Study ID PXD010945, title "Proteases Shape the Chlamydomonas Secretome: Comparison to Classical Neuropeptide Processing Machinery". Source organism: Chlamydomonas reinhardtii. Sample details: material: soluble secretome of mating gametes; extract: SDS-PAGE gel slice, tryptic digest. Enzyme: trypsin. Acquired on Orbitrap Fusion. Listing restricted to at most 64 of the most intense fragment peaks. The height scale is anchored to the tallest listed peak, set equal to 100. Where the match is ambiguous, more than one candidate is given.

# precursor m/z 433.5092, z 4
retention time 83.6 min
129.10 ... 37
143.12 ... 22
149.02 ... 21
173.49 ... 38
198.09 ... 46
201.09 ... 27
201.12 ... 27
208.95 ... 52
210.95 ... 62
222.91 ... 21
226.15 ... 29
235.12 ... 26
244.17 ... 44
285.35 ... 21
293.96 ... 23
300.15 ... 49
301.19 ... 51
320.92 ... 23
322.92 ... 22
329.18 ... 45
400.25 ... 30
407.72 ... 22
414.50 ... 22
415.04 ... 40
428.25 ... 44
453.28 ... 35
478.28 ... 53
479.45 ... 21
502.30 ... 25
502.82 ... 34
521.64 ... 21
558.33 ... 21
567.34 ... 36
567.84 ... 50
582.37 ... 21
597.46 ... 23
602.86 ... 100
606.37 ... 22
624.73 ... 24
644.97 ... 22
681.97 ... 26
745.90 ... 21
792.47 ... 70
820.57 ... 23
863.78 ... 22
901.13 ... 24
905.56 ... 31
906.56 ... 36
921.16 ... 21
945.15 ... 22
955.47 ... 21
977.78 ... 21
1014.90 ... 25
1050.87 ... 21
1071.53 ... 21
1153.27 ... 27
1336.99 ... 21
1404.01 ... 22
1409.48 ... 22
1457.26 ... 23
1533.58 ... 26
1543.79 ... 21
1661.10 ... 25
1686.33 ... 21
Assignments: 244.17 = y2 +PK, 478.28 = y4 +PH, 606.37 = y5 +K, 792.47 = y7 +SV, 905.56 = y8 +L, 453.28 = y8++, 502.82 = y9++ +V, 567.34 = y10++ +E, 602.86 = y11++ +A, 329.18 = b4, 428.25 = b5 +V, 129.10 = y1-H2O, 226.15 = y2-H2O, 558.33 = y10-H2O++, 198.09 = b3-H2O, 301.19 = a4, 400.25 = a5, 300.15 = internal-VAE, 567.84 = y10++ iso1
Sequence: ASGLVVAEVLSVKPHPK - 99%
Mods: none | Calculated mass: 1730.0091 Da | Mass error: -0.8 ppm | Explained intensity: 42% | Cleavages seen: 10 of 16 | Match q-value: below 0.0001 | Taxon: Chlamydomonas reinhardtii